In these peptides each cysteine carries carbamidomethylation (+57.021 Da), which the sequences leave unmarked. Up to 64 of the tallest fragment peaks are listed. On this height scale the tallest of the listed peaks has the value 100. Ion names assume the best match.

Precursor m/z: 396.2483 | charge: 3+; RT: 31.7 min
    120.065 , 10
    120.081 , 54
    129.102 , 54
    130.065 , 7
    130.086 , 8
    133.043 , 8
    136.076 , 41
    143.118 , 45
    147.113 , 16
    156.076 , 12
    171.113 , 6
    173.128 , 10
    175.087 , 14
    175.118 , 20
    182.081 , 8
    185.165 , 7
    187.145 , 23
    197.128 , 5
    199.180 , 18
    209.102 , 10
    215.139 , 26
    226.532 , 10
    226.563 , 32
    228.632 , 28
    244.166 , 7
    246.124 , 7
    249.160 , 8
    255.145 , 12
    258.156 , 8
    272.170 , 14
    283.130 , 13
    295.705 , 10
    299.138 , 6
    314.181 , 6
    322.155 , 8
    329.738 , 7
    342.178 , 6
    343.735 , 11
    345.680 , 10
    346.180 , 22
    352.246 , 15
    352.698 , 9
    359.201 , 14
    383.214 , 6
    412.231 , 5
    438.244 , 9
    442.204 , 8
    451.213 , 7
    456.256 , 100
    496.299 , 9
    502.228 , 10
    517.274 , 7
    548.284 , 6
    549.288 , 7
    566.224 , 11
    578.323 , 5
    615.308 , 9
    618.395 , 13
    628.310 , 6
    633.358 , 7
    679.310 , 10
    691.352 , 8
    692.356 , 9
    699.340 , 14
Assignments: immonium F (120.08) | b2^2+ (129.10) | y1 (175.12) | y4^2+ (228.63) | y2-17 (255.15) | y2 (272.17) | y3-17 (342.18) | y3 (359.20) | y4-18 (438.24) | y4 (456.26) | b5 (618.40)
Assignment: KKLTFLPSPR
Est. probability: 99%
Calculated mass: 1185.7234 Da
Precursor mass error: -0.3 ppm
Matched intensity: 35%
Bonds covered: 6 of 9
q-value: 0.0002
Protein's organism: Fervidobacterium pennivorans
Precursor neutral mass: 1185.723 Da

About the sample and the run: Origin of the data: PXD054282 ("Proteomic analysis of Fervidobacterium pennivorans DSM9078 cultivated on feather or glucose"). Taxon: Fervidobacterium pennivorans DSM 9078. Digestion protease: trypsin. Note that the instrument was Orbitrap Exploris 480.